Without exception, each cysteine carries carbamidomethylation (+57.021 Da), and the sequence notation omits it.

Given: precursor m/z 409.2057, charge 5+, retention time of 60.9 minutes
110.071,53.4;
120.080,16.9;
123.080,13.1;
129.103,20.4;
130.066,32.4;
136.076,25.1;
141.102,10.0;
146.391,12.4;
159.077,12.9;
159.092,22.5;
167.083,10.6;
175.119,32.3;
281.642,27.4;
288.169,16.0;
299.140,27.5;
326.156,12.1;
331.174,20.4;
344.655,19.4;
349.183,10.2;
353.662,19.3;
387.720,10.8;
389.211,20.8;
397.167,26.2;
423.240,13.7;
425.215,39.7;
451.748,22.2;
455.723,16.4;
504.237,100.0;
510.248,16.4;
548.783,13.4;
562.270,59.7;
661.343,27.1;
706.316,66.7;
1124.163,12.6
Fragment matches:
m/z 110.071: imm. H
m/z 136.076: imm. Y
m/z 159.077: int TG
m/z 159.092: imm. W
m/z 175.119: y1
m/z 281.642: y4^2+
m/z 331.174: y5^2+
m/z 387.720: y6^2+
m/z 397.167: b3
m/z 423.240: y7^2+
m/z 425.215: y3
m/z 451.748: y8^2+
m/z 510.248: b4
m/z 562.270: y4
m/z 661.343: y5
Putative IDs:
1) CVHIWNTQTGALVHSYR, 0.99
Chemical formula: C90H136N28O25S; Error: -1.5 ppm; Matched intensity: 48%; Bond coverage: 9 of 16; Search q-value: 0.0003; Organism: Mus musculus; Measured neutral mass: 2040.992 Da

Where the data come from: The sample originates from Mus musculus. Conditions of this sample: strain: Flp-In T-REx 293; material: cells; genotype: TBLR1 knockout; treatment: bait: wild-type TBLR1-mCherry. Proteolytic enzyme: trypsin. Fragmentation was carried out by HCD.